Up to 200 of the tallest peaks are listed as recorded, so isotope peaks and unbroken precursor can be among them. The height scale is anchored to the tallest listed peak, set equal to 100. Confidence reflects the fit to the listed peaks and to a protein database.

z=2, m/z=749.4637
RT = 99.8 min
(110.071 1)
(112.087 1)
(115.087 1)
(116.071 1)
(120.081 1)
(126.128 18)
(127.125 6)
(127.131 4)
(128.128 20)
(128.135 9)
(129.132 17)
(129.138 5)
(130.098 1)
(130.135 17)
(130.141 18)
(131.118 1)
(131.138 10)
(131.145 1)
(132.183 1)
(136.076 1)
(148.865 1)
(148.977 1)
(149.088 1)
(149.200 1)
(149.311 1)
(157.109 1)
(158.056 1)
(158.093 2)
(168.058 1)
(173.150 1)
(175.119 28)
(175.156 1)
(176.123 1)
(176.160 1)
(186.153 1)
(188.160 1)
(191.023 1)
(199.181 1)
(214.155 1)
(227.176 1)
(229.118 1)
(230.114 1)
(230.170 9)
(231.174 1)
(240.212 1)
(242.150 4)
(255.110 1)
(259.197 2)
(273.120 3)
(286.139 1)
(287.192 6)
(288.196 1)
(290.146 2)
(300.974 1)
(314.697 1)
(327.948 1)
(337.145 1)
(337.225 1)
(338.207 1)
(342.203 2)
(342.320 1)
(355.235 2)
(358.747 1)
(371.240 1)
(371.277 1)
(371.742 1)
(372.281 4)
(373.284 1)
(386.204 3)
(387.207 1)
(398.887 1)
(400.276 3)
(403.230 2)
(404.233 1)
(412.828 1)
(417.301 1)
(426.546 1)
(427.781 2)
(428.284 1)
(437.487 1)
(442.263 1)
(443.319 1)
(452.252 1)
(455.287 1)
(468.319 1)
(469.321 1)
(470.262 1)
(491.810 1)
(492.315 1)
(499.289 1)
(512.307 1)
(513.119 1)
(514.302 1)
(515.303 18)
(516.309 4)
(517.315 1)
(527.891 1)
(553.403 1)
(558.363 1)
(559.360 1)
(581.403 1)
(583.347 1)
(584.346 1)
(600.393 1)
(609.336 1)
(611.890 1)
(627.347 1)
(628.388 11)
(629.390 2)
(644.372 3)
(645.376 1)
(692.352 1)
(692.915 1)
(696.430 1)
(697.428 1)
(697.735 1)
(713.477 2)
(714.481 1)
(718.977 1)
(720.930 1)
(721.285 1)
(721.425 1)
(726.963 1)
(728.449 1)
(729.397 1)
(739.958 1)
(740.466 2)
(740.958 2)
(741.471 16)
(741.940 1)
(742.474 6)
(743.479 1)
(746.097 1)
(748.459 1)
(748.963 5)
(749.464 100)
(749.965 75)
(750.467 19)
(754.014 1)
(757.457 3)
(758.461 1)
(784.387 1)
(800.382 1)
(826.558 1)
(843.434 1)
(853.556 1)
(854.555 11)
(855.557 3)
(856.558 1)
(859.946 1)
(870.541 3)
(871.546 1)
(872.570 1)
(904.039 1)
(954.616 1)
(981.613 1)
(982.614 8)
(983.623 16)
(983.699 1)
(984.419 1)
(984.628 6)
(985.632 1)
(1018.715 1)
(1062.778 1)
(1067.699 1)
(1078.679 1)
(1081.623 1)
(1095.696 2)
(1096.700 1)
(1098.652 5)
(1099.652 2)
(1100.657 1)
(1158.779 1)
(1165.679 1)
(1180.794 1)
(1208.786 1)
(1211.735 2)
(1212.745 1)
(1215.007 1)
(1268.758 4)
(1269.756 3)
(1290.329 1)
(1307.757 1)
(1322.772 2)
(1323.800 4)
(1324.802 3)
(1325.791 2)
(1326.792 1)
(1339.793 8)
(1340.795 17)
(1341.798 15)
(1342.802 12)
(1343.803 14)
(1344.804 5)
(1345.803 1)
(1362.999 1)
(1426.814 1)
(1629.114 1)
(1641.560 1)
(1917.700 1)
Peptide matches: {"[+229.1629]-GIDLLLQILDR": "99%"}
Modifications: a TMT 6/10/11-plex tag on the N-terminus
Theoretical neutral mass: 1496.9129 Da
Precursor mass error: -0.0 ppm
Share of listed intensity explained: 81%
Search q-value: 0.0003
Measured neutral mass: 1496.913 Da
Peaks accounted for:
112.087 R-17 immonium
126.128 reporter
127.125 reporter
127.131 reporter
128.128 reporter
128.135 reporter
129.132 reporter
129.138 reporter
130.135 reporter
130.141 reporter
131.138 reporter
131.145 reporter
157.109 y1-18
158.093 y1-17
175.119 y1
176.123 y1 iso1
199.181 int(LL-28)
214.155 int(LQ-28)
227.176 int(LL)
229.118 int(ID)
230.170 tag ion
231.174 tag ion iso1
242.150 int(LQ)
259.197 a1
273.120 y2-17
287.192 b1
288.196 b1 iso1
290.146 y2
342.203 int(IDL)
355.235 int(LLQ)
372.281 a2
373.284 a2 iso1
386.204 y3-17
387.207 y3-17 iso1
400.276 b2
403.230 y3
404.233 y3 iso1
455.287 int(IDLL)
468.319 int(LLLQ)
469.321 int(LLLQ) iso1
470.262 int(QILD)
499.289 y4-17
515.303 b3
516.309 b3 iso1
517.315 b3 iso2
600.393 a4
627.347 y5-17
628.388 b4
629.390 b4 iso1
644.372 y5
645.376 y5 iso1
713.477 a5
714.481 a5 iso1
740.466 p-18^2+
740.958 p-17^2+
741.471 b5
742.474 b5 iso1
743.479 b5 iso2
749.464 p^2+
749.965 p^2+ iso1
750.467 p^2+ iso2
757.457 y6
758.461 y6 iso1
826.558 a6
854.555 b6
855.557 b6 iso1
856.558 b6 iso2
870.541 y7
871.546 y7 iso1
954.616 a7
982.614 b7
983.623 y8
984.628 y8 iso1
985.632 y8 iso2
1067.699 a8
1078.679 b8-17
1081.623 y9-17
1095.696 b8
1096.700 b8 iso1
1098.652 y9
1099.652 y9 iso1
1100.657 y9 iso2
1180.794 a9
1208.786 b9
1211.735 y10
1212.745 y10 iso1
1323.800 b10
1324.802 b10 iso1
1325.791 b10 iso2
1326.792 b10 iso3

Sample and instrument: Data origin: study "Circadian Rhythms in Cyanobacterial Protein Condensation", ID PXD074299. Species of origin: Synechococcus elongatus PCC 7942 = FACHB-805. Experimental condition: strain: PCC 7942; time: dawn; extract: insoluble pellet fraction. The digestion used trypsin. Run on Orbitrap Fusion Lumos, fragmented with HCD.